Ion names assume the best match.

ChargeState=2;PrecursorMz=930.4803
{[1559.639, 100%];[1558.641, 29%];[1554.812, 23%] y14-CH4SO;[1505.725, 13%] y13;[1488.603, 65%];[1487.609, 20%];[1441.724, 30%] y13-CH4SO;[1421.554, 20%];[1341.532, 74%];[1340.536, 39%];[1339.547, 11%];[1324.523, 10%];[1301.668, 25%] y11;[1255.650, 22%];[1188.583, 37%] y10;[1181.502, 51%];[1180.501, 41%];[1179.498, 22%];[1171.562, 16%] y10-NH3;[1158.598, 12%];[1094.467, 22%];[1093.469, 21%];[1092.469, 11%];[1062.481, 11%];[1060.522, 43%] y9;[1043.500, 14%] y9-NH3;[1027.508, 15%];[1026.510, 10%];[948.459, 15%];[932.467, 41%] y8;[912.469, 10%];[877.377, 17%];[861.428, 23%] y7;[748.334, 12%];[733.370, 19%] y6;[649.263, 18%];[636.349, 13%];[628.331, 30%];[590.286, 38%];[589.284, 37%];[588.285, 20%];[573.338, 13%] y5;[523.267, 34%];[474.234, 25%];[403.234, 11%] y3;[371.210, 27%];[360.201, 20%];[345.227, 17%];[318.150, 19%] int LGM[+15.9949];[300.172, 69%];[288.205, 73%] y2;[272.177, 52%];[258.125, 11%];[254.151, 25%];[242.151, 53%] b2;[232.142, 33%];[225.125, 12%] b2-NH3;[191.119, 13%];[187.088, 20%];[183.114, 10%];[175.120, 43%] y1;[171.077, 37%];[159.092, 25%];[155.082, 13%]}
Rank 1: LQLGM[+15.9949]LQQAQC[+57.0215]GLDLR
ID confidence: 0.99
Precursor mass error: +3.6 ppm
Explained intensity: 29%
Backbone bonds with an ion: 12 of 15
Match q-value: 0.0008
Source protein: Sushi repeat-containing protein SRPX (SRPX, P78539)
Position in protein: 357-372
Taxon: Homo sapiens
Order taken from the database: L1-Q2, G4-M5, G12-L13

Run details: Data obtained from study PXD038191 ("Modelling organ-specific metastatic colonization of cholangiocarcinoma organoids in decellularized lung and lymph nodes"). Species: Homo sapiens. Recorded for this sample: material: decellularized lung tissue. Digested with trypsin. The fragmentation method was HCD, and the measurements were made on Orbitrap Fusion Lumos.